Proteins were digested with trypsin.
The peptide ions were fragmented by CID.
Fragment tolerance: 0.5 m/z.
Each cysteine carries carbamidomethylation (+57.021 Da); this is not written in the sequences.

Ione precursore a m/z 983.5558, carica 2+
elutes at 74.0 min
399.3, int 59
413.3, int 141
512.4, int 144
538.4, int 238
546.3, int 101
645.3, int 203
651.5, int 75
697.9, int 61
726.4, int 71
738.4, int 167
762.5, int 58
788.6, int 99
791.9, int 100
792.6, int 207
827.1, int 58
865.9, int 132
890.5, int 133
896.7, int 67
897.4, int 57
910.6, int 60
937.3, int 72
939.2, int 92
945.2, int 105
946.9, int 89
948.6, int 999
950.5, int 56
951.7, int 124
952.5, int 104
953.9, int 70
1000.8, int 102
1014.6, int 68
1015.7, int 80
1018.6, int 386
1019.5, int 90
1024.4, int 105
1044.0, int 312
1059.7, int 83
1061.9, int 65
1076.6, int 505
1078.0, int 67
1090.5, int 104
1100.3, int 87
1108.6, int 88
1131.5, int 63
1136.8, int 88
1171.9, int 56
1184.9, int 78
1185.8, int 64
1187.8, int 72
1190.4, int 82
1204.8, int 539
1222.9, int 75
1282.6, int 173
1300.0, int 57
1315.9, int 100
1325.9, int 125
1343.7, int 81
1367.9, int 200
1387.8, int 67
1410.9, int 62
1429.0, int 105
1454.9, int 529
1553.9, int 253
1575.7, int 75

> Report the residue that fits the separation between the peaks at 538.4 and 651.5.
Gap: 113.1 | Match: leucine or isoleucine (L/I) | Residue mass: 113.1

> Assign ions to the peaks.
y4 = 538.4 | y5 +I = 651.5 | y6 +S = 738.4 | y8 +PL = 948.6 | y9 +Q = 1076.6 | y10 +Q = 1204.8 | y11 +Y = 1367.9 | y12 +S = 1454.9 | y13 +V = 1553.9 | y14 2+ +V = 827.1 | b4 = 413.3 | b5 +V = 512.4 | b7 +SY = 762.5 | b8 +Q = 890.5 | b9 +Q = 1018.6 | b12 +PLS = 1315.9 | b13 +I = 1429.0 | b13-H2O = 1410.9 | b9 isotope = 1019.5

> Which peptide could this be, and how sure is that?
{"SLLVVSYQQPLSIFMLK": 0.99}

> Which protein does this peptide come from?
Transmembrane protein 121B (Tmem121b, Q99MX7, Mus musculus), residues 481 to 497 (not unique: other genes encoding it, 2).

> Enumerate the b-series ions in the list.
b4, b5, b7, b8, b9, b12 and b13.

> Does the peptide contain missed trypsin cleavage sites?
Zero missed sites.

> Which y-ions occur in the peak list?
y4, y5, y6, y8, y9, y10, y11, y12, y13 and y14.